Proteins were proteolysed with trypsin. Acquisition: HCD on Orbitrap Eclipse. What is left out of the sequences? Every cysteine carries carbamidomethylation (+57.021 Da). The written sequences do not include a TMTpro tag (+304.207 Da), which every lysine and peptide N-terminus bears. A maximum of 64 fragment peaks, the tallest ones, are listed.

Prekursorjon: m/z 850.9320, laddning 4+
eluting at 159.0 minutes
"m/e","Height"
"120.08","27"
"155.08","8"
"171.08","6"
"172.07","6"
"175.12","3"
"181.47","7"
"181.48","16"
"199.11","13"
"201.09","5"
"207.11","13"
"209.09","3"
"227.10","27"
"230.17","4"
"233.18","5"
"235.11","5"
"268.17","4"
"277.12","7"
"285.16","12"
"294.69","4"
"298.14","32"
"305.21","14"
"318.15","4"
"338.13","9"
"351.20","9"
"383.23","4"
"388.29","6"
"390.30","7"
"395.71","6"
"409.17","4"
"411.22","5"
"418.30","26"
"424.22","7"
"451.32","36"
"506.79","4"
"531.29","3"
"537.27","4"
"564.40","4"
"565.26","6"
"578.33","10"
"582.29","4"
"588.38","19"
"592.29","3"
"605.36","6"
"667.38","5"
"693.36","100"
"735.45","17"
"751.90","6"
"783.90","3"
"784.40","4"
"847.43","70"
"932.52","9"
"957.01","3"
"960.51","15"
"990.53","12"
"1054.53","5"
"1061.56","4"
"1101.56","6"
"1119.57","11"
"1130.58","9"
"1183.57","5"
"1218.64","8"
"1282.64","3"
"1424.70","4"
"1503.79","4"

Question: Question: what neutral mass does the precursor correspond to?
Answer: First m/z − 1.00728, then × 4: 3399.699 Da.

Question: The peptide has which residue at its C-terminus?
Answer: Lysine, K.

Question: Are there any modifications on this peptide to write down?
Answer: Yes. Modification list: oxidation on M21.

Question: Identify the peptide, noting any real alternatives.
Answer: ICDPGLTSFEPEALGNLVEGM[Oxidation]DFHK (prob. 0.99)

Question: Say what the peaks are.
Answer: 120.08 is F immonium, 155.08 is int. PG, 172.07 is int. GN, 199.11 is int. EP-CO, 201.09 is int. EA, 207.11 is int. SF-CO, 209.09 is int. EP-H2O, 227.10 is int. EP, 235.11 is int. SF, 268.17 is int. PGL, 277.12 is int. FE, 285.16 is int. LGN, 294.69 is y2(2+), 298.14 is int. PEA, 305.21 is tag ion, 390.30 is a1, 411.22 is int. PEAL, 418.30 is b1, 451.32 is y1, 578.33 is b2, 582.29 is int. PEALGN, 588.38 is y2, 592.29 is y7(2+), 693.36 is b3, 735.45 is y3, 751.90 is y11-CH4SO(2+), 783.90 is y11(2+), 784.40 is y11(2+)+i, 847.43 is b5, 932.52 is a6, 960.51 is b6, 990.53 is y6-CH4SO, 1054.53 is y6, 1061.56 is b7, 1119.57 is y7-CH4SO, 1130.58 is b8-H2O, 1183.57 is y7, 1218.64 is y8-CH4SO, 1282.64 is y8, 1424.70 is b10

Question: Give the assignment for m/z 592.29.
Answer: The peak at m/z 592.29 is assigned to y7(2+), which represents the last 7 residues (EGMDFHK), charge 2+.

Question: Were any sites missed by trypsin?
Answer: No missed cleavages.